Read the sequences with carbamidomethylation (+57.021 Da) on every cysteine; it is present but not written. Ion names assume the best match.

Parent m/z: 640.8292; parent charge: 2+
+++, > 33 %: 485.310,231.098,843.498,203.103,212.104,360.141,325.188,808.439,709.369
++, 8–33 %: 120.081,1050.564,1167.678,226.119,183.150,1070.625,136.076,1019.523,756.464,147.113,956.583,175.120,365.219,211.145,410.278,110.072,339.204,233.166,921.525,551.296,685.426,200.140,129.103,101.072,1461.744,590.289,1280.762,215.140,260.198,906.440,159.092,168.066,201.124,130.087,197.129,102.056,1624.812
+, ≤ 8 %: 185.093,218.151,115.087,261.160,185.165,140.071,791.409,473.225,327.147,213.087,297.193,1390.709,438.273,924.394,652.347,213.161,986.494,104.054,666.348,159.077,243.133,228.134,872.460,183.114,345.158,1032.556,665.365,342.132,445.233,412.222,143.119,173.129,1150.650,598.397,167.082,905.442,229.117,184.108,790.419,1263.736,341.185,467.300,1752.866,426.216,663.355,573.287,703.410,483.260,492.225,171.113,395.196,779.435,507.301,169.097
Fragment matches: y(1) +K at 147.11, y(2) +A at 218.15, y(3) +F at 365.22, y(4) +W at 551.30, y(5) +T at 652.35, y(6) +G at 709.37, y(7) +V at 808.44, y(8) +I at 921.53, y(9) +E at 1050.56, b(2) +TE at 231.10, b(3) +E at 360.14, b(4) +I at 473.23, y(1)-H2O at 129.10, y(1)-NH3 at 130.09, y(2)-H2O at 200.14, y(2)-NH3 at 201.12, y(7)-NH3 at 791.41, y(9)-H2O at 1032.56, b(2)-H2O at 213.09, b(3)-H2O at 342.13, a(2) at 203.10, a(4) at 445.23, internal GTW-H2O at 327.15, internal GTW at 345.16, internal GTWF at 492.23, imm. E at 102.06, imm. F at 120.08, imm. W at 159.09
Sequences that fit:
1) TEEIVGTWFAK, probability 0.99
Modifications: none | Chemical formula: C60H89N13O18 | Mass error: -0.8 ppm | Intensity explained: 37% | Cleavages seen: 9 of 10 | Species: Streptomyces rimosus | Observed mass: 1279.644 Da

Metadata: The biological material was derived from Streptomyces rimosus subsp. rimosus. Recorded for this sample: material: cells. Protease for the digest: trypsin. Instrument for these spectra: Q Exactive HF. Note that fragments of known charge are reported as if singly charged.